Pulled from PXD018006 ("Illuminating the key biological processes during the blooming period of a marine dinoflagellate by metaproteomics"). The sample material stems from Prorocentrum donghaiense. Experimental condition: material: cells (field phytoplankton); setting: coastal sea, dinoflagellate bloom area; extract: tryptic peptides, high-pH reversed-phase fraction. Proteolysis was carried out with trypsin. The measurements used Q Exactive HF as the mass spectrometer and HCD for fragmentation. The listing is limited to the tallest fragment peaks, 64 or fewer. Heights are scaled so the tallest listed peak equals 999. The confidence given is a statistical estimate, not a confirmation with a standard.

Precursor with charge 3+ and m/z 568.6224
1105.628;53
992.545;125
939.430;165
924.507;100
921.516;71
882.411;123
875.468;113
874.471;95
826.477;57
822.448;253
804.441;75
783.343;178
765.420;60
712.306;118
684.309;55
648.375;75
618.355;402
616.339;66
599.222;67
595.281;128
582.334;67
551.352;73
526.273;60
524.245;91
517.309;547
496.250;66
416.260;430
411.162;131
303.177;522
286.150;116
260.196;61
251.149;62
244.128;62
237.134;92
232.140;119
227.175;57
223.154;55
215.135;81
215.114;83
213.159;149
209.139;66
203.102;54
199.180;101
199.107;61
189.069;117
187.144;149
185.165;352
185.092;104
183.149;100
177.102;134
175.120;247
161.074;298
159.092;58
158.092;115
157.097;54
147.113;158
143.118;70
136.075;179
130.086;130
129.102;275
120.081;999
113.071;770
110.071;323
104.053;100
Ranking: {"GMSGEHLAVGFTTIAGR": "99%"}
Monoisotopic mass: 1702.8461 Da | Bond coverage: 12 of 16 | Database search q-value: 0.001 | Residues the ladder does not order: G1-M2, S3-H6
Ions assigned:
175.120 y1
232.140 y2
303.177 y3
416.260 y4
517.309 y5
618.355 y6
765.420 y7
822.448 y8
921.516 y9
992.545 y10
1105.628 y11
189.069 b2
599.222 b6
712.306 b7
783.343 b8
882.411 b9
939.430 b10
158.092 y1-NH3
215.114 y2-NH3
286.150 y3-NH3
804.441 y8-H2O
161.074 a2
684.309 a7
129.102 int(VG-CO)
157.097 int(VG)
185.092 int(TT-H2O)
203.102 int(TT)
223.154 int(HL-CO)
251.149 int(HL)
411.162 int(SGEH)
104.053 imm. M
110.071 imm. H
120.081 imm. F